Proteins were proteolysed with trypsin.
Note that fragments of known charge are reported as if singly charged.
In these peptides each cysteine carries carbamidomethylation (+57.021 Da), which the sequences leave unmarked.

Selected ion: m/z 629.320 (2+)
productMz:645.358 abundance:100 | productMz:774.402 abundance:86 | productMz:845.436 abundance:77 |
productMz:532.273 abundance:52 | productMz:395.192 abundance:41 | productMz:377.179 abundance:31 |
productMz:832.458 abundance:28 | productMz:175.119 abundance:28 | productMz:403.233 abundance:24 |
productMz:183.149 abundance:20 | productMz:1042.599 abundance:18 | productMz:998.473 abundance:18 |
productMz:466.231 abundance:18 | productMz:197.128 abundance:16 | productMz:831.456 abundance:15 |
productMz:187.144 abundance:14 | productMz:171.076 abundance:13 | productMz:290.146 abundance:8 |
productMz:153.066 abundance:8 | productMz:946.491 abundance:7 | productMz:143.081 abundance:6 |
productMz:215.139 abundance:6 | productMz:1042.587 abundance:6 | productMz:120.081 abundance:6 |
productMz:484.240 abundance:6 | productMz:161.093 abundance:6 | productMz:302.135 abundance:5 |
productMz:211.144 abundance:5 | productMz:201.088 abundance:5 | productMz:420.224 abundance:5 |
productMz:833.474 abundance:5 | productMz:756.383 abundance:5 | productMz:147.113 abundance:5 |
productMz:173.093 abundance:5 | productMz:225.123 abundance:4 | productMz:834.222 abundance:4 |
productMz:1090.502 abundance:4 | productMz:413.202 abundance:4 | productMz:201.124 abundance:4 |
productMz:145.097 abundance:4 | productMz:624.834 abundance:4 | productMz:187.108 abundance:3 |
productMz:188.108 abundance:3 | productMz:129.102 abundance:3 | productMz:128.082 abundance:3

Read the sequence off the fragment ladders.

With a charge of 2+, the precursor at m/z 629.320 amounts to 1256.625 Da as a neutral molecule.

y ions in order from the C-terminus, measured from water plus a proton (19.018):
y1 175.119: +156.101 = R
y2 290.146: +115.027 = D
y3 403.233: +113.087 = L/I
y4 532.273: +129.040 = E
y5 645.358: +113.085 = L/I
y6 774.402: +129.044 = E
y7 845.436: +71.034 = A
y8 946.491: +101.055 = T
MH+ exceeds the last y ion by 311.14, corresponding to a gap, left open

Reading from the N-terminal end, the b series starts at a proton (1.007):
b 225.123: +224.116 = a gap, left open
b 413.202: +188.079 = a gap (could be G + M, or S + T, in either order)
b 484.240: +71.038 = A

Given the precursor mass, the b ion at 225.123 and the y ion at 946.491 break bonds that are 87.03 apart: S

Reading, N- to C-terminus: <224.116>STAELELDR (unresolved stretches are given as masses). Mass does not tell L from I, so L stands for either.

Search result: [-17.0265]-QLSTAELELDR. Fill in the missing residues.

The gap of 224.116 is [-17.0265]-QL, calculated 224.116.
The whole peptide comes to 1256.625 Da, against 1256.625 measured.

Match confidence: 0.99
Peak identities: 145.097 [internal TA-CO] | 173.093 [internal TA] | 175.119 [y1] | 197.128 [a2] | 201.088 [internal AE] | 201.124 [internal LS] | 225.123 [b2] | 290.146 [y2] | 302.135 [internal TAE] | 395.192 [b4-H2O] | 403.233 [y3] | 413.202 [b4] | 466.231 [b5-H2O] | 484.240 [b5] | 532.273 [y4] | 645.358 [y5] | 756.383 [y6-H2O] | 774.402 [y6] | 845.436 [y7] | 946.491 [y8]